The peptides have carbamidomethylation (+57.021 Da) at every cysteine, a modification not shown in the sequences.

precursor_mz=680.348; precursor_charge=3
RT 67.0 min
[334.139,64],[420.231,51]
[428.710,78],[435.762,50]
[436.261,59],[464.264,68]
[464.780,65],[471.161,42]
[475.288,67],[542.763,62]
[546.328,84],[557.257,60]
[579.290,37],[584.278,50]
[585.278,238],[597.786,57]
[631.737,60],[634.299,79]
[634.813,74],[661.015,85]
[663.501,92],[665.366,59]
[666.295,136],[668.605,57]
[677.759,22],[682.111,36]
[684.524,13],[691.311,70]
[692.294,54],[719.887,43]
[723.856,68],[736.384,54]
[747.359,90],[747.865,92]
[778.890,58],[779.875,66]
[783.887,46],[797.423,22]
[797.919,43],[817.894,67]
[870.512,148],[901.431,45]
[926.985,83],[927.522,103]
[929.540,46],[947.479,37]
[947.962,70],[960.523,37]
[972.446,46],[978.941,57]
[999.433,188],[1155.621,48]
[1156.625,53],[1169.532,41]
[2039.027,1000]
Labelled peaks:
334.139: b3
435.762: y8²⁺
464.264: y9²⁺
475.288: y4
546.328: y5
584.278: b5
585.278: b10²⁺
747.359: b6
817.894: b15-NH3²⁺
870.512: y8
926.985: y16²⁺
927.522: y9
999.433: b8
1155.621: y11
1156.625: y11 iso1
1169.532: b10
2039.027: prec
Rank 1: DAFLHYHDLGPNLASQLK
Assignment confidence: 0.99
Calculated mass: 2038.0272 Da
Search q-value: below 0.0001
Stretches of unproven order: D1-A2, L4-H5, P11-L13, S15-K18

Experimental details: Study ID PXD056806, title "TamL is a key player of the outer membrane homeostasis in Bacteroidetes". The sample was taken from Flavobacterium johnsoniae. Conditions of this sample: medium: CYE medium. Digestion: trypsin. The instrument was timsTOF Pro.